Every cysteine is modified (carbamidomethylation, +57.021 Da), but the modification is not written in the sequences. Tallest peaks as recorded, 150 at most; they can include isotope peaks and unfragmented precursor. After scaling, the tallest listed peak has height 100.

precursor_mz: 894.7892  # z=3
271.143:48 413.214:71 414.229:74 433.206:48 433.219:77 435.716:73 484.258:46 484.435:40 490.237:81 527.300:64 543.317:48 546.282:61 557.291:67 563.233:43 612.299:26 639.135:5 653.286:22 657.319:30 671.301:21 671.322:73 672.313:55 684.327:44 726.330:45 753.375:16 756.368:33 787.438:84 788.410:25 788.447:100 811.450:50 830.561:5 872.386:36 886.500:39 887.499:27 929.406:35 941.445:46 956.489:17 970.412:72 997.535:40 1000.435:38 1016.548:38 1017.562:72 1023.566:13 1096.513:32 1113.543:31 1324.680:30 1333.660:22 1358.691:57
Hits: {"AQAAAAAEGEELVLDEVEVQLLEER": "90%"}
Modifications: none; Molecular formula: C114H188N30O44; Error: +2.3 ppm; Cleavages seen: 9 of 24; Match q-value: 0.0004; Measured neutral mass: 2681.346 Da
Fragment assignments:
m/z 271.143: b3
m/z 413.214: b5
m/z 433.206: y3
m/z 484.258: b6
m/z 546.282: y4
m/z 671.322: y11-NH3 2+
m/z 684.327: b8
m/z 787.438: y6
m/z 886.500: y7
m/z 887.499: y7 iso1
m/z 997.535: y8-H2O
m/z 1324.680: b14
m/z 1358.691: y11

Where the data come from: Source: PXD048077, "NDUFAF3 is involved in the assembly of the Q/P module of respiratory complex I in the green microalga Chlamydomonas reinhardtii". The sample analysed here came from Chlamydomonas reinhardtii. The study asks how mitochondrial complex I, including the ferredoxin bridge and carbonic anhydrase domain, is assembled in Chlamydomonas reinhardtii, focusing on the assembly factor NDUFAF3. Mitochondria from a strain with C-terminally 3xFLAG-tagged NDUFAF3 were used for anti-FLAG immunoprecipitations, compared with wild-type mitochondria. Protein G immunoprecipitations with or without TYKY antibodies were also run, and interacting proteins were identified by mass spectrometry. The proteins had been digested by trypsin. Run on Q Exactive.